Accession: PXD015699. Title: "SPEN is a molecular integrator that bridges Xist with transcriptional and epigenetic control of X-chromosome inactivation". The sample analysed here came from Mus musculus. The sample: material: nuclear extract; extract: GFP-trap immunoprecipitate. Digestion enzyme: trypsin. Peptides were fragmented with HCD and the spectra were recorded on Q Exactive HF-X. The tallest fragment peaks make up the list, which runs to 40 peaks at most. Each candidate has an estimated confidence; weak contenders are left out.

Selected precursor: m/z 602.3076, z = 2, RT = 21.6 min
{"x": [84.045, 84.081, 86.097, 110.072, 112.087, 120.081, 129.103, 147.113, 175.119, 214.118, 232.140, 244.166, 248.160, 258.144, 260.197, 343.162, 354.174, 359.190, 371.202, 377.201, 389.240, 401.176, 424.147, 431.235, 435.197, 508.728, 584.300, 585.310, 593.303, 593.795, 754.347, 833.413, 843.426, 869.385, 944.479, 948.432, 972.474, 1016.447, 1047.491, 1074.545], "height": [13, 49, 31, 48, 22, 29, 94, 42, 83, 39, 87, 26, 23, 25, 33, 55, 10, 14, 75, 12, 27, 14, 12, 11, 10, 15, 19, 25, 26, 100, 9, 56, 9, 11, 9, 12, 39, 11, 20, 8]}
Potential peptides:
  RVDSIASGGEGR	0.99
Precursor mass error: +0.2 ppm
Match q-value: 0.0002
Protein's organism: Mus musculus
Observed mass: 1202.601 Da
Stretches of unproven order: S4-G9
Ion assignments: 593.80 = precursor-NH3++, 232.14 = y2, 175.12 = y1, 371.20 = b3, 833.41 = y9, 972.47 = b10, 86.10 = Imm-L/I, 593.30 = precursor-H2O++, 112.09 = Imm-R-NH3, 1047.49 = y11, 401.18 = y4-NH3, 359.19 = int. SIAS, 84.05 = Imm-E-H2O, 948.43 = y10, 354.17 = b3-NH3, 843.43 = b9, 944.48 = a10